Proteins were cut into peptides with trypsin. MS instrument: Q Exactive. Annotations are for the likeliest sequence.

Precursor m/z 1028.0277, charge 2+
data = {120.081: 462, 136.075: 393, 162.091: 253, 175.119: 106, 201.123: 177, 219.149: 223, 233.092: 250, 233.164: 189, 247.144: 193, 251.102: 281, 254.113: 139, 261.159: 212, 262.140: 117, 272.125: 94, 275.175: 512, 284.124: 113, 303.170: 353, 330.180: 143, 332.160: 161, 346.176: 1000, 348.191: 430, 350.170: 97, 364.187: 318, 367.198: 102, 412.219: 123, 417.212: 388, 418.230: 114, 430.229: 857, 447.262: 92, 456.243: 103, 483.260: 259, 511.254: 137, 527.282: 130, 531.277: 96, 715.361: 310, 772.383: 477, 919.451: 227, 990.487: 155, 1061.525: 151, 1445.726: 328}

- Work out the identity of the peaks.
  [(262.140, "y2 +DK"), (430.229, "y4 +PA"), (531.277, "y5 +T"), (715.361, "y7 +PS"), (772.383, "y8 +G"), (919.451, "y9 +F"), (990.487, "y10 +A"), (1061.525, "y11 +A"), (1445.726, "y15"), (251.102, "b2 +YS"), (364.187, "b3 +L"), (511.254, "b4 +F"), (412.219, "y4-H2O"), (233.092, "b2-H2O"), (346.176, "b3-H2O"), (483.260, "a4"), (201.123, "int SL"), (219.149, "int FV-CO"), (233.164, "int LF-CO"), (247.144, "int FV"), (254.113, "int PSS-H2O"), (261.159, "int LF"), (272.125, "int PSS"), (284.124, "int PAD"), (330.180, "int SLF-H2O"), (348.191, "int SLF"), (447.262, "int SLFV"), (456.243, "int PSSIA"), (527.282, "int PSSIAA"), (120.081, "Imm-F"), (136.075, "Imm-Y")]

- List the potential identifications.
  YSLFVPSSIAAFGPSTPADK
Certainty: firm, 99%

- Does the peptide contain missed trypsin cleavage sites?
  No.

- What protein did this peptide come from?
  NAD-dependent epimerase/dehydratase domain-containing protein (TDE_2401, Q73JL7), residues 112 to 131.

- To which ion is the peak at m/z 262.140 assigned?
  The peak at m/z 262.140 comes from y2, that is, the last 2 residues (DK), charge 1+.

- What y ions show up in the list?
  y2, y4, y5, y7, y8, y9, y10, y11 and y15.